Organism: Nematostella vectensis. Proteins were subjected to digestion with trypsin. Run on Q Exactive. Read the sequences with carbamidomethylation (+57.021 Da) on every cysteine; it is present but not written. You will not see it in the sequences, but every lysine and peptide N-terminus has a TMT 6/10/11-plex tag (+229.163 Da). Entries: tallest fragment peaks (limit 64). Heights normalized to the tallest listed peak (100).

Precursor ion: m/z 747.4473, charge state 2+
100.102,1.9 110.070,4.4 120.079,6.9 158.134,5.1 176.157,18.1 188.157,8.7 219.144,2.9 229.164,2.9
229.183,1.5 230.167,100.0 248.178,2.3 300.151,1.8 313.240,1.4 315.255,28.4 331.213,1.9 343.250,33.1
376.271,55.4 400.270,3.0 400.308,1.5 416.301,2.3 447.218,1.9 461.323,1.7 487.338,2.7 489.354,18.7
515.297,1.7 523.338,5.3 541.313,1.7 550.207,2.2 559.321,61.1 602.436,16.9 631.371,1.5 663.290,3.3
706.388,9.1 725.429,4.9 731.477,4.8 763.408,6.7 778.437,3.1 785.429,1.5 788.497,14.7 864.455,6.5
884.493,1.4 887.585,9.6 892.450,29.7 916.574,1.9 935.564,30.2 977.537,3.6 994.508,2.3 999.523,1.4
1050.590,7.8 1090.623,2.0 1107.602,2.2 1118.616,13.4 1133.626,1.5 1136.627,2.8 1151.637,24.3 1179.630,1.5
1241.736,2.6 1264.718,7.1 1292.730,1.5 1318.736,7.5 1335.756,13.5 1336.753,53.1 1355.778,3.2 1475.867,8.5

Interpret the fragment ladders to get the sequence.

The neutral mass calculated from the precursor m/z 747.4473 and charge 2+ is 1492.880 Da.

Series: y; read from: C-terminus; start: water plus a proton (19.018):
y1 376.271: +357.253 = K(+229.16)
y2 489.354: +113.083 = L/I
y3 602.436: +113.082 = L/I
y4 731.477: +129.041 = E
y5 788.497: +57.020 = G
y6 935.564: +147.067 = F
y7 1050.590: +115.026 = D
y8 1151.637: +101.047 = T
From the final y ion to the whole peptide (MH+): 342.25 = L/I with the terminal +229.16

b series | from N-terminus | start H+ (1.007):
b1 343.250: +342.243 = L/I with the terminal +229.16
b3 559.321: +216.071 = a gap consistent with D + T, or E + S
b4 706.388: +147.067 = F
b5 763.408: +57.020 = G
b6 892.450: +129.042 = E
b8 1118.616: +226.166 = maybe L/I + L/I
Final b -> MH+ less water: 357.26 = K(+229.16)

The match is ITDFGELIK (calculated mass 1492.891 Da). The masses do not tell L from I, so that choice is not read from the ladders.

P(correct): 0.99
Annotated peaks:
mz,ion
376.271,y1
489.354,y2
602.436,y3
731.477,y4
788.497,y5
935.564,y6
1050.590,y7
1151.637,y8
343.250,b1
559.321,b3
706.388,b4
763.408,b5
892.450,b6
1118.616,b8
1133.626,y8-H2O
541.313,b3-H2O
315.255,a1
416.301,a2
864.455,a6
1090.623,a8
300.151,int. GEL
447.218,int. FGEL
120.079,F immonium
230.167,cleaved tag